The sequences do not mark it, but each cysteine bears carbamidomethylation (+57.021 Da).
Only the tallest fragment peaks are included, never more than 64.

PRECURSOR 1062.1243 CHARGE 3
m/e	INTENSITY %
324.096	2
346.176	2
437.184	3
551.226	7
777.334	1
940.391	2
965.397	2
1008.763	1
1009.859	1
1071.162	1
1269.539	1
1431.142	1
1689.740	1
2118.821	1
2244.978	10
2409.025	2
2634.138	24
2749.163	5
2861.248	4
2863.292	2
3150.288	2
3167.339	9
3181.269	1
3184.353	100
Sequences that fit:
- YCLNPEYPELSEPTHNHHPHN(+0.98)YYNSA: 20%
- YCLNPEYPELSEPTHN(+0.98)HHPHNYYNSA: 20%
- YCLNPEYPELSEPTHNHHPHNYYN(+0.98)SA: 15%
- anything else: 45%
These differ only in where the modification sits.
Neutral mass: 3183.351 Da
Fragment matches (first sequence): 324.096 is b2+, 437.184 is b3+, 551.226 is b4+, 777.334 is b6+, 940.391 is b7+, 1431.142 is y24++, 1689.740 is y14+, 2244.978 is y19+, 2634.138 is y22+, 2861.248 is y24+, 3184.353 is precursor+

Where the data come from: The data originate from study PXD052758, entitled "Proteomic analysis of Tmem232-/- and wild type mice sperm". The sample was sourced from Mus musculus. The sample: material: sperm from caudal epididymis; time: 8 weeks old; multiplexed genotypes: Tmem232 knockout and wild type. Enzyme used for proteolysis: trypsin. Tandem mass spectra were obtained on timsTOF Pro. These are deconvoluted peaks, so an ion of higher charge, the precursor included, can appear at its 1+ m/z.